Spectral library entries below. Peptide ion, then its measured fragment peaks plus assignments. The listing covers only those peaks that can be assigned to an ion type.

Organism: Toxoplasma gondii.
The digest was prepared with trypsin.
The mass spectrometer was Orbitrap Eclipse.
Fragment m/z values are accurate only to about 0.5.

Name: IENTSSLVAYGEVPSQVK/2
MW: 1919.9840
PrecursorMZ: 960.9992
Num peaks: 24
215.15 6 a2+
243.14 13 b2+
357.24 12 b3+
440.27 7 b4-H2O+
458.26 8 b4+
540.36 8 y5-H2O+
558.40 100 y5+
559.40 28 y5+ isotope
614.38 9 b6-H2O+
657.45 15 y6+
658.53 8 y6+ isotope
786.52 7 y7+
843.55 32 y8+
844.54 18 b8+
845.61 6 b8+ isotope
952.40 8 parent-H2O++
1006.65 28 y9+
1007.61 18 y9+ isotope
1077.65 44 y10+
1176.75 23 y11+
1177.69 19 y11+ isotope
1289.79 8 y12+
1376.87 8 y13+
1463.92 7 y14+
Conf.: 0.99